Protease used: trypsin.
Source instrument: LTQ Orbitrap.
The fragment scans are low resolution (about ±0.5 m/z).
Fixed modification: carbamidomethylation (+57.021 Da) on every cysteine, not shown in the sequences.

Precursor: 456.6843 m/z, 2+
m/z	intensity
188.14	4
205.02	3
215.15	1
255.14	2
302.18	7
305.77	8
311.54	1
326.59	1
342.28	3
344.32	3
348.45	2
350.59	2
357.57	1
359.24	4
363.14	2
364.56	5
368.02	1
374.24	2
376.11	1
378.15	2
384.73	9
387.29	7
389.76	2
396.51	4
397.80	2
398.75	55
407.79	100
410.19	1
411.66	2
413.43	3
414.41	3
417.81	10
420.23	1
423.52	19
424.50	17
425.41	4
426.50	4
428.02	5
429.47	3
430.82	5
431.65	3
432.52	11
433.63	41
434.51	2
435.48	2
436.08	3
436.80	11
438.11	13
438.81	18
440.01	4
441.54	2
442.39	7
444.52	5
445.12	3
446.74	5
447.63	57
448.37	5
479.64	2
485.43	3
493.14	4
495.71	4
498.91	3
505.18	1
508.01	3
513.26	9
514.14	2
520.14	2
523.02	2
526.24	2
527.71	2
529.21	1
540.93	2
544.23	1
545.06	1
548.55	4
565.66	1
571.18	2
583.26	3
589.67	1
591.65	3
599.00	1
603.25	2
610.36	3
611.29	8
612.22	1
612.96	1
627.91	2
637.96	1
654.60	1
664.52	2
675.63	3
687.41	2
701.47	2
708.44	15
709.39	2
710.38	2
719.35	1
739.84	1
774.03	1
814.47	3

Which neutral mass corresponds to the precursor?
Result 911.354 Da; calc: (m/z − 1.00728) × 2.

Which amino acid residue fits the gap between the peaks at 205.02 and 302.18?
The gap equals 97.16 and corresponds to proline (P), which has a residue mass of 97.05.

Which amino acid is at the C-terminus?
Tryptophan, symbol W.

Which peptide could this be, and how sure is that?
1. RTES[+79.9663]GPW (good, 90%)

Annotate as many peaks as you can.
407.79  precursor-98^2
447.63  precursor-18^2
708.44  b6
513.26  b5-98
611.29  b5
302.18  y2
387.29  b3
205.02  y1
610.36  b6-98
709.39  b6+i
514.14  b5-98+i
612.22  b5+i

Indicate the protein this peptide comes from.
ABSCISIC ACID-INSENSITIVE 5-like protein 5 (ABF2, Q9M7Q4), residues 410 to 416 (not unique: other genes encoding it, 3).